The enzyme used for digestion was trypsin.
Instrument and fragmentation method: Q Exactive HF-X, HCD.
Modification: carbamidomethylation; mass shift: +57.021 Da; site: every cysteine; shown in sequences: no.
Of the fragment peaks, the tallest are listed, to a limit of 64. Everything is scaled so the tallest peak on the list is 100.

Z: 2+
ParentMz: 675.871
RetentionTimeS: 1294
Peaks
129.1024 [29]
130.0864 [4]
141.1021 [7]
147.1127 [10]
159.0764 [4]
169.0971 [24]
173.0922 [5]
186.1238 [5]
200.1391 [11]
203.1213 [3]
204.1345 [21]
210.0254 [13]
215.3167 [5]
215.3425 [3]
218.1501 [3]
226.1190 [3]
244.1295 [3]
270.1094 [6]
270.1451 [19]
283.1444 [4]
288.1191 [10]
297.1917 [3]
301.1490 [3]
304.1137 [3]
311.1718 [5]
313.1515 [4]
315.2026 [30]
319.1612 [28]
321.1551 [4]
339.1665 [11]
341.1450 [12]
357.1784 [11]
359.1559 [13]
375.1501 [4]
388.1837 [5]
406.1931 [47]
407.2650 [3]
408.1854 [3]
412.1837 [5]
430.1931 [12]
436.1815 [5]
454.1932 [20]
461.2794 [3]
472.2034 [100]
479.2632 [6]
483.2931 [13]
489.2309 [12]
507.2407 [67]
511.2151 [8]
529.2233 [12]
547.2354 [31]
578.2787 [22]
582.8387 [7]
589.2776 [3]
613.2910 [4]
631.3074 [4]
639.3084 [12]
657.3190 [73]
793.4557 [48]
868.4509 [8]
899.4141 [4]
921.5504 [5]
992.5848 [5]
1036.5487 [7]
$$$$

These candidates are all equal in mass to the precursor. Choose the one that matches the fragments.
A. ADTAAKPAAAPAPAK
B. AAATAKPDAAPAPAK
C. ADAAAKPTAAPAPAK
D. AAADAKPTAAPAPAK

A (ADTAAKPAAAPAPAK).

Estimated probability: 0.99
Interpreted peaks:
| m/z | ion |
|---|---|
| 129.10 | y1-H2O |
| 130.09 | y1-NH3 |
| 147.11 | y1 |
| 159.08 | a2 |
| 200.14 | y2-H2O |
| 218.15 | y2 |
| 226.12 | int(TAA-H2O) |
| 244.13 | int(TAA) |
| 270.11 | b3-H2O |
| 288.12 | b3 |
| 297.19 | y3-H2O |
| 311.17 | int(PAAA) |
| 315.20 | y3 |
| 341.15 | b4-H2O |
| 359.16 | b4 |
| 412.18 | b5-H2O |
| 430.19 | b5 |
| 461.28 | y10²⁺ |
| 479.26 | int(PAAAPA) |
| 483.29 | y5 |
| 582.84 | y13²⁺ |
| 793.46 | y9 |
| 868.45 | b10 |
| 921.55 | y10 |
| 992.58 | y11 |
| 1036.55 | b12 |